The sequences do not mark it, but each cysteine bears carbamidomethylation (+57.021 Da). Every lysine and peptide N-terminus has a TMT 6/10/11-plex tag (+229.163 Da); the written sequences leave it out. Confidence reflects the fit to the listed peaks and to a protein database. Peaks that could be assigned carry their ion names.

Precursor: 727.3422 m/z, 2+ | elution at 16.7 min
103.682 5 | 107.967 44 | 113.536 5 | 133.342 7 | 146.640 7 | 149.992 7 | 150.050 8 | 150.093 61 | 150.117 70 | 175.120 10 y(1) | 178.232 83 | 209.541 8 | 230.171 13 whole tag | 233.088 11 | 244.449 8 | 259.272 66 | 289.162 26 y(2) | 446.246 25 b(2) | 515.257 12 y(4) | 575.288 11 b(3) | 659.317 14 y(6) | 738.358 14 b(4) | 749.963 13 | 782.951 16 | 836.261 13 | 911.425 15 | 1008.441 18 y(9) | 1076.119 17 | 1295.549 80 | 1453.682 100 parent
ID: TDEYGGSPENR [firm, 99%]
Formula: C57[13C]4H93N16[15N]O24; Precursor mass error: +1.0 ppm; Intensity explained: 31%; Protein's organism: Bacillus subtilis; Order not fixed by the main ion series: T1-D2, G6-S7, P8-E9

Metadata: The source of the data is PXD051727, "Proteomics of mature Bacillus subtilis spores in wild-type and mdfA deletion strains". The analysed material came from Bacillus subtilis PY79. Sample details: strain: PY79; material: mature spores; extract: high pH reversed-phase peptide fraction; fraction: 8. The sample was digested using trypsin. Data were collected on Orbitrap Fusion.